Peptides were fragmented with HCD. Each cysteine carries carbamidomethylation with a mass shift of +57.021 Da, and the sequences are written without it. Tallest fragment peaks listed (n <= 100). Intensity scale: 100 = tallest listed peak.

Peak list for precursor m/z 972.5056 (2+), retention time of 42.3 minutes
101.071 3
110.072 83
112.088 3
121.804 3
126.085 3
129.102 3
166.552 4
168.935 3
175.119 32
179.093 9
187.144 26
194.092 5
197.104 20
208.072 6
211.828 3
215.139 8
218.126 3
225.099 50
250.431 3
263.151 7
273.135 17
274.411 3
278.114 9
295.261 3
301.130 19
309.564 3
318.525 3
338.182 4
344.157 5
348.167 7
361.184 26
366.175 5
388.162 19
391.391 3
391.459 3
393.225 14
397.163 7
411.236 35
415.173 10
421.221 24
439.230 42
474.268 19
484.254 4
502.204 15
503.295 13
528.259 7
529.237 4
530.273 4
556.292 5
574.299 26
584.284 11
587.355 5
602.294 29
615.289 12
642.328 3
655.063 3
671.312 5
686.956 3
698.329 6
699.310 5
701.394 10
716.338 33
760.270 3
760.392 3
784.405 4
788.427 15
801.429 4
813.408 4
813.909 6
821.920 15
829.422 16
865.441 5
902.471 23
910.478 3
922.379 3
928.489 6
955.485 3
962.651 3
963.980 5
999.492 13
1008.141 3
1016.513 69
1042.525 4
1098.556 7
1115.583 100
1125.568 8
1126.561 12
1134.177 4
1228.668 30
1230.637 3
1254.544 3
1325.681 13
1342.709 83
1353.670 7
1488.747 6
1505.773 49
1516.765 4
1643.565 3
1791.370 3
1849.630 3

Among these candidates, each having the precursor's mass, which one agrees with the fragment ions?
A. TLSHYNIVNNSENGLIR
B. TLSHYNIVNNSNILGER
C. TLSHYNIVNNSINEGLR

Answer: B (TLSHYNIVNNSNILGER).

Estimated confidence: 0.99
Peak identities: 110.072 Imm-H | 112.088 Imm-R-NH3 | 175.119 y1 | 187.144 a2 | 197.104 int(SH-CO) | 215.139 b2 | 225.099 int(SH) | 273.135 int(HY-CO) | 278.114 int(YN) | 301.130 int(HY) | 338.182 int(LSH) | 344.157 y3-NH3 | 361.184 y3 | 388.162 int(SHY) | 411.236 a4 | 415.173 int(HYN) | 421.221 b4-H2O | 439.230 b4 | 474.268 y4 | 502.204 int(SHYN) | 528.259 int(HYNI) | 574.299 a5 | 584.284 b5-H2O | 587.355 y5 | 602.294 b5 | 698.329 b6-H2O | 699.310 b6-NH3 | 701.394 y6 | 716.338 b6 | 788.427 y7 | 801.429 a7 | 813.408 y14-NH3²⁺ | 813.909 y14-NH3²⁺+i | 821.920 y14²⁺ | 829.422 b7 | 865.441 y15²⁺ | 902.471 y8 | 910.478 b8-H2O | 928.489 b8 | 963.980 precursor-NH3²⁺ | 999.492 y9-NH3 | 1016.513 y9 | 1042.525 b9 | 1098.556 y10-NH3 | 1115.583 y10 | 1228.668 y11 | 1325.681 y12-NH3 | 1342.709 y12 | 1488.747 y13-NH3 | 1505.773 y13